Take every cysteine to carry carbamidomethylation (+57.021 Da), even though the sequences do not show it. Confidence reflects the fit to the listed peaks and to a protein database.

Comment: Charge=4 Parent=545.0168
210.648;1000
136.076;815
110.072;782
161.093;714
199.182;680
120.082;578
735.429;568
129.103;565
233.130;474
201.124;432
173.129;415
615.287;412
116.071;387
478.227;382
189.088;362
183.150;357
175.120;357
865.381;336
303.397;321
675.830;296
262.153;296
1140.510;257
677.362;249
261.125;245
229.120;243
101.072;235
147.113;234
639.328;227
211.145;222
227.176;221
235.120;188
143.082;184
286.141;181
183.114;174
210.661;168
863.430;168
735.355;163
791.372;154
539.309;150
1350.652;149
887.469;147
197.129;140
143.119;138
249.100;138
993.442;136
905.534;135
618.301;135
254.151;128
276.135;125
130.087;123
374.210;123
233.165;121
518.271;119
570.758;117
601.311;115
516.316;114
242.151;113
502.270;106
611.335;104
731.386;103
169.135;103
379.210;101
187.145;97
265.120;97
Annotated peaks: 175.120 [y1], 262.153 [y2], 478.227 [y4], 615.287 [y5], 865.381 [y7], 993.442 [y8], 1140.510 [y9], 570.758 [y9(2+)], 1350.652 [y11], 675.830 [y11(2+)], 189.088 [b2], 286.141 [b3], 618.301 [y10-H2O(2+)], 735.355 [y12-H2O(2+)], 161.093 [a2], 374.210 [int. PYL], 379.210 [int. LQH], 502.270 [int. PYLQ], 639.328 [int. PYLQH], 101.072 [imm Q], 110.072 [imm H], 120.082 [imm F], 136.076 [imm Y]
Leading candidate: TSPYLQHPIFQSYHSESR (confidence 0.99)
PTMs: none
Matched intensity: 42%
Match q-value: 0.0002
Protein match: Glycine cleavage system P protein (Gldc, Q9VH09)
Residues whose order the peaks leave open: T1-S2, Y4-H7, P8-I9, S12-Y13, S15-E16

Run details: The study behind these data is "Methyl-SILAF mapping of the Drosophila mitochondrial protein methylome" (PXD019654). Species sampled: Drosophila melanogaster. Digestion was done with trypsin. Precursor fragmentation: HCD.